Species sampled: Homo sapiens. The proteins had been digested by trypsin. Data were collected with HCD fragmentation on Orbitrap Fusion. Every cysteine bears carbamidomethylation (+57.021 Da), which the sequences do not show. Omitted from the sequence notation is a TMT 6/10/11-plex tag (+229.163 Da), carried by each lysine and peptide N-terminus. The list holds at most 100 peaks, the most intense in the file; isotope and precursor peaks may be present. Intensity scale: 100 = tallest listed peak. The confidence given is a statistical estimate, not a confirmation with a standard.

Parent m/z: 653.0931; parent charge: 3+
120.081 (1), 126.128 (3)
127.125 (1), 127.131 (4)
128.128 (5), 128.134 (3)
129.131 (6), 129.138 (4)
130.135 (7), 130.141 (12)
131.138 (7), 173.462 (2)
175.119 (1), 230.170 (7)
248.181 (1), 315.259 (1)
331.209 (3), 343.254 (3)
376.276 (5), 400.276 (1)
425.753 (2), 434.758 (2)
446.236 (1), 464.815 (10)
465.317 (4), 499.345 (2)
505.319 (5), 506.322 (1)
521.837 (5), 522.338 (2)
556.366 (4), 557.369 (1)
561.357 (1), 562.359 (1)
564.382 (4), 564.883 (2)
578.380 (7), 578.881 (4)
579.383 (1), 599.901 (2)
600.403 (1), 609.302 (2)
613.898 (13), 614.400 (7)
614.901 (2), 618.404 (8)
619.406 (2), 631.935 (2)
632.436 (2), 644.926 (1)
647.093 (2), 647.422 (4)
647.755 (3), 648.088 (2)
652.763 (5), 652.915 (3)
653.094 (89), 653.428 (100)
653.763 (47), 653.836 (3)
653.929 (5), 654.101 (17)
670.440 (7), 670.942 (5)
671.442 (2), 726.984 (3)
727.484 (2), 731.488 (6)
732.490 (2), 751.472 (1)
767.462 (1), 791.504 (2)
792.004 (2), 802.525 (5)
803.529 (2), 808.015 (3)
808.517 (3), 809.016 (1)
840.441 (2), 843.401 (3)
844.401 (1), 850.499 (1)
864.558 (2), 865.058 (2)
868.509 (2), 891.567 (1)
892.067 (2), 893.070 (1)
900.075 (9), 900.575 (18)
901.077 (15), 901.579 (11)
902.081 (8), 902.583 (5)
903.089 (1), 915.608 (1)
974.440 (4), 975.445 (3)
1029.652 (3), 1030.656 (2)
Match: ILKDNLAILEK, probability 0.99
Chemical formula: C82[13C]12H164N17[15N]3O23
Error: -0.9 ppm
Backbone bonds with an ion: 9 of 10
Protein: Calcium-binding protein 39-like (CAB39L, Q9H9S4)
Location: 20-30
Species: Homo sapiens
Order taken from the database: K3-D4
Assignments: p 3+ M+1 at 653.428 | p 3+ at 653.094 | p 3+ M+2 at 653.763 | p 3+ M+3 at 654.101 | b7 2+ at 613.898 | reporter ion at 130.141 | b4 2+ at 464.815 | y3 at 618.404 | reporter ion at 130.135 | intact tag at 230.170 | b8 2+ at 670.440 | reporter ion at 131.138 | b7 2+ M+1 at 614.400 | b6 2+ at 578.380 | reporter ion at 129.131 | y4 at 731.488 | y2 at 505.319 | y1 at 376.276 | reporter ion at 128.128 | y5 at 802.525 | b8 2+ M+1 at 670.942 | b5 2+ at 521.837 | b4 2+ M+1 at 465.317 | reporter ion at 129.138 | reporter ion at 127.131 | p-NH3 3+ at 647.422 | b6 2+ M+1 at 578.881 | y10 2+ at 808.015 | p-NH3 3+ M+1 at 647.755 | y7 at 1029.652 | b1 at 343.254 | reporter ion at 126.128 | y10 2+ M+1 at 808.517 | b9 2+ at 726.984 | reporter ion at 128.134 | p-NH3 3+ M+2 at 648.088 | y4 M+1 at 732.490 | y3 M+1 at 619.406 | b7 2+ M+2 at 614.901 | b5 2+ M+1 at 522.338 | y5 M+1 at 803.529 | b9 2+ M+1 at 727.484 | y7 M+1 at 1030.656 | b8 2+ M+2 at 671.442 | b10 2+ M+1 at 792.004 | b10 2+ at 791.504 | p-H2O 3+ at 647.093 | reporter ion at 127.125 | a1 at 315.259 | y10 2+ M+2 at 809.016 | y2 M+1 at 506.322 | y6 at 915.608 | b6 2+ M+2 at 579.383 | y9 2+ at 751.472